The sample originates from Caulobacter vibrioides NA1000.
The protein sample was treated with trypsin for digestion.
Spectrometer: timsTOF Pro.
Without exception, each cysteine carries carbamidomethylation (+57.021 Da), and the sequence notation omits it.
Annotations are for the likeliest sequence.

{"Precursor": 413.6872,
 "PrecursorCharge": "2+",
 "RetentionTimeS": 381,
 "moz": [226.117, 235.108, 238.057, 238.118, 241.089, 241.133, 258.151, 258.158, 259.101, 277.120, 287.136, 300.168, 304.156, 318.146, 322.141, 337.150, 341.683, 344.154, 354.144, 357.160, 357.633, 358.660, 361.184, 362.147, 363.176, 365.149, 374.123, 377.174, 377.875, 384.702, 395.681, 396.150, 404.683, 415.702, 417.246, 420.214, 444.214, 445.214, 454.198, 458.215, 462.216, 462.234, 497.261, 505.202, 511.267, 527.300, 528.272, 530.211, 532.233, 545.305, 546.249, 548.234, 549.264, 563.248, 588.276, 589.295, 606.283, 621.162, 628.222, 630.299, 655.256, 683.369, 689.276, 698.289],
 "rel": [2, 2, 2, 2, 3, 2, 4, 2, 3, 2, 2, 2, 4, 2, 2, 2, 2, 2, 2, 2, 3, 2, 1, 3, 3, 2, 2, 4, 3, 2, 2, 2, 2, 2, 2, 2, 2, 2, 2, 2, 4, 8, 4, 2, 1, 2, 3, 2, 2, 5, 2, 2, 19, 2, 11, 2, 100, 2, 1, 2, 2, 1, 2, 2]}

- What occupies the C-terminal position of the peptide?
  That is arginine (R).

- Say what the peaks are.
  304.156,y2
361.184,y3
462.234,y4
549.264,y5
606.283,y6
365.149,b4
287.136,y2-NH3
344.154,y3-NH3
444.214,y4-H2O
532.233,y5-NH3
588.276,y6-H2O
505.202,b6-H2O
337.150,a4
404.683,precursor-H2O^2

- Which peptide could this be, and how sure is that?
  GYGSTGER
Probability correct: 99%
Runners-up: none